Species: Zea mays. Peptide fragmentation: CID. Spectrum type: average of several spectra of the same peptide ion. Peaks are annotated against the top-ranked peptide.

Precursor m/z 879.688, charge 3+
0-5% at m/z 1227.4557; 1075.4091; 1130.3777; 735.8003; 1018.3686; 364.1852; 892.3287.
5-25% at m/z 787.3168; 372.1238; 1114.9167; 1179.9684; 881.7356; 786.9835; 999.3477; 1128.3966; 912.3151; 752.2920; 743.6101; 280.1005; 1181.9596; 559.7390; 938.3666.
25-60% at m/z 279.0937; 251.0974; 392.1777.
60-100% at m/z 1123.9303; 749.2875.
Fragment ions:
- y6, 752.29
- y7, 912.32
- y8, 999.35
- y9, 1128.40
- y10, 1227.46
- y12++, 735.80
- y18+++, 749.29
- y19++, 1179.97
- y19+++, 786.98
- b2, 279.09
- b3, 392.18
- y18-NH3++, 1114.92
- a2, 251.10
- a3, 364.19
- int. PNC[+57.0215], 372.12
- b2 13C, 280.10
- y19+++ 13C, 787.32
First choice: DYIPNC[+57.0215]MC[+57.0215]LDKVESC[+57.0215]SSNC[+57.0215]ER (prob. 0.90)
Chemical formula: C103H165N31O40S5
Bond coverage: 8 of 20
Residues whose order the peaks leave open: D1-Y2, P4-L9, D10-K11, S16-R21